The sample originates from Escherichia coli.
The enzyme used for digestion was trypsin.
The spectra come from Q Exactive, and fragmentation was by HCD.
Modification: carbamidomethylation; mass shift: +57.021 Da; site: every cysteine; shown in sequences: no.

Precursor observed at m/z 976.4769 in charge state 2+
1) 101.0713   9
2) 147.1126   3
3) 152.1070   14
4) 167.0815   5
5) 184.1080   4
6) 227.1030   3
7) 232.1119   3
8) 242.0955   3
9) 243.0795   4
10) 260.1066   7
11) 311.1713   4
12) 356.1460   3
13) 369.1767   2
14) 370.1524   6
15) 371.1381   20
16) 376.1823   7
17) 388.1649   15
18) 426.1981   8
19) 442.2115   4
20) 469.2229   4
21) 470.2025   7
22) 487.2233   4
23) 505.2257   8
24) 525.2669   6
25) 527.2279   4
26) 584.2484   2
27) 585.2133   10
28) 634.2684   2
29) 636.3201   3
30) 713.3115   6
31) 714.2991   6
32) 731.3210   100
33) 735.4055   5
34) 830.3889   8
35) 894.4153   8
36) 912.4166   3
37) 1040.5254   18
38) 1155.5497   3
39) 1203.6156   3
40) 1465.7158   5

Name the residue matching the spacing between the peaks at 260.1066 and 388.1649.
Gap 128.0583: glutamine (Q), residue mass 128.0586.

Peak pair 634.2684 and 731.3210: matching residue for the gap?
Gap: 97.0526 | Match: proline (P) | Residue mass: 97.0528

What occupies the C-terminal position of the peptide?
K, that is, lysine.

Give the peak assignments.
101.0713 (a1); 147.1126 (y1); 227.1030 (int. PE); 232.1119 (a2); 242.0955 (b2-H2O); 243.0795 (b2-NH3); 260.1066 (b2); 311.1713 (int. GGK[+68.0262]); 356.1460 (int. PEE); 369.1767 (int. GK[+68.0262]D); 370.1524 (b3-H2O); 371.1381 (b3-NH3); 376.1823 (y3); 388.1649 (b3); 426.1981 (int. GGK[+68.0262]D); 469.2229 (b4-H2O); 470.2025 (b4-NH3); 505.2257 (y4); 527.2279 (b5-NH3); 584.2484 (b6-NH3); 585.2133 (int. PEEND); 634.2684 (y5); 713.3115 (y6-H2O); 714.2991 (y6-NH3); 731.3210 (y6); 830.3889 (y7); 894.4153 (b8-H2O); 912.4166 (b8); 1040.5254 (y9); 1155.5497 (y10); 1203.6156 (b11-H2O); 1465.7158 (y13)

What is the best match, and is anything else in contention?
QMQVGGK[+68.0262]DPLVPEENDK - 99%

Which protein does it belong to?
DNA-directed RNA polymerase subunit omega (rpoZ, P0A802), residues 29 to 45.